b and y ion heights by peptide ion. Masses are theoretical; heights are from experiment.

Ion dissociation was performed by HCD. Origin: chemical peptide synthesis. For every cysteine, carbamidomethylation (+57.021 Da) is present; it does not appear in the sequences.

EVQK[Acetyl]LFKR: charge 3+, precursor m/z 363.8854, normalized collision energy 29
175.1190 45 y1
225.6448 8 y3++
282.1868 25 y4++
303.2139 48 y2
367.2396 84 y5++
431.2689 26 y6++
450.2823 100 y3
480.8031 2 y7++
563.3664 84 y4
733.4719 11 y5

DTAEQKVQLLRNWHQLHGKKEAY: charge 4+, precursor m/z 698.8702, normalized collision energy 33
182.0812 64 y1
217.0819 57 b2
253.1183 26 y2
288.1190 15 b3
382.1609 2 y3
416.7192 34 y7++
417.1616 15 b4
473.2613 9 y8++
510.2558 17 y4
528.2827 6 b13+++
537.2905 8 y9++
545.2202 4 b5
573.9691 4 b14+++
593.9849 2 y14+++
605.8200 4 y10++
616.6552 17 b15+++
631.6796 2 y15+++
638.3508 9 y5
641.8593 4 b11++
654.3499 15 b16+++
674.3658 9 y16+++
695.3723 42 y6
698.8808 100 b12++
707.3886 23 y17+++
719.0434 2 b18+++
750.0869 23 y18+++
791.9205 4 b13++
792.7731 15 y19+++
804.4400 6 b20+++
832.4312 28 y7
835.7873 15 y20+++
847.4542 13 b21+++
859.4663 19 y21+++
860.4499 28 b14++
871.1332 4 b22+++
890.4737 4 y14++
924.4792 9 b15++
945.5153 9 y8
947.0157 4 y15++
981.0212 6 b16++
1011.0450 9 y16++
1060.5792 11 y17++
1124.6267 4 y18++

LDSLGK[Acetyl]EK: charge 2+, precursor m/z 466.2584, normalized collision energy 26
147.1128 3 y1
229.1183 50 b2
276.1554 4 y2
316.1503 16 b3
352.2029 3 y6++
446.2609 4 y3
503.2824 66 y4
616.3665 20 y5
703.3985 100 y6
818.4254 61 y7